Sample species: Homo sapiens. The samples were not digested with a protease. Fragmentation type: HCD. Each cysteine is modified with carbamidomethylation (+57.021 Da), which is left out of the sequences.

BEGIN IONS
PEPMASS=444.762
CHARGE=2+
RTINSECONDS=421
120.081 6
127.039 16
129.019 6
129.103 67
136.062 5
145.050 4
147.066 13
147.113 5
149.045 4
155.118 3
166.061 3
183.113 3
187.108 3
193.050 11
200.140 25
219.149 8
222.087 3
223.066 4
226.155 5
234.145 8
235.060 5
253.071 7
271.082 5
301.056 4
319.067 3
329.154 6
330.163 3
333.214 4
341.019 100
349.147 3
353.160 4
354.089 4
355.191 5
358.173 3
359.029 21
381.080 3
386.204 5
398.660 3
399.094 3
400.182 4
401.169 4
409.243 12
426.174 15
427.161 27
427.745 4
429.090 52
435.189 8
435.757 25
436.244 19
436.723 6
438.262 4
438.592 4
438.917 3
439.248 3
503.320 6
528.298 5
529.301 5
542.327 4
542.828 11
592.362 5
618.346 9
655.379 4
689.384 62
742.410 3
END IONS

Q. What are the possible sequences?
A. AKADGIVSK
Reliability: 99%

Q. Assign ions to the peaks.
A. 147.113 y(1) | 234.145 y(2) | 333.214 y(3) | 503.320 y(5) | 618.346 y(6) | 689.384 y(7) | 409.243 y(8)++ | 200.140 b(2) | 386.204 b(4) | 655.379 b(7) | 742.410 b(8) | 129.103 y(1)-H2O | 183.113 b(2)-NH3 | 435.757 precursor-H2O++ | 436.244 precursor-NH3++

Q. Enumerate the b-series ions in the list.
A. b2, b4, b7 and b8.

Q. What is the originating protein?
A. Small ribosomal subunit protein eS21 (RPS21, P63220), residues 73 to 81.

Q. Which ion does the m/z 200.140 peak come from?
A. m/z 200.140, ion b(2), the first 2 residues (AK), charge 1+.